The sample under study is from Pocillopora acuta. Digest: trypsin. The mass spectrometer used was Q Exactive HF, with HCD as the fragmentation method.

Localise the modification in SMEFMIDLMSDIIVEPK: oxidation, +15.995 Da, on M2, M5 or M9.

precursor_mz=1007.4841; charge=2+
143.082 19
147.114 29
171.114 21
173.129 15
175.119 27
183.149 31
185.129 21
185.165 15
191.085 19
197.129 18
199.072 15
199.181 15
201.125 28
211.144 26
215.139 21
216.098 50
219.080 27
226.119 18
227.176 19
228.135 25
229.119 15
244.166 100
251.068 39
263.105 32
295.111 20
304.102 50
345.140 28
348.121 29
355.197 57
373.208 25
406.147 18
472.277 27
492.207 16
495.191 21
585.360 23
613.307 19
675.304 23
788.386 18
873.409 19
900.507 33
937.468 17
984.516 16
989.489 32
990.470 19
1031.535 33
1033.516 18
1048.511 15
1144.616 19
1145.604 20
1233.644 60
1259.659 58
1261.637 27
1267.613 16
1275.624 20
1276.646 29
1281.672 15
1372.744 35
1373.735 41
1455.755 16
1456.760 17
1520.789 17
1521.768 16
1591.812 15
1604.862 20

Result: site M5, SMEFM(+15.99)IDLMSDIIVEPK. Checked against b2 at 219.080, b3 at 348.121 and b4 at 495.191: M5 fits, no fit for M2. The modification must be on M5, not on M9, to fit y9 at 1031.535, y11 at 1259.659 and y12 at 1372.744.

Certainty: 0.95
Peak identities: 147.114 -> y1 | 244.166 -> y2 | 373.208 -> y3 | 472.277 -> y4 | 585.360 -> y5 | 900.507 -> y8 | 1031.535 -> y9 | 1144.616 -> y10 | 1259.659 -> y11 | 1372.744 -> y12 | 219.080 -> b2 | 348.121 -> b3 | 495.191 -> b4 | 355.197 -> y3-H2O | 191.085 -> a2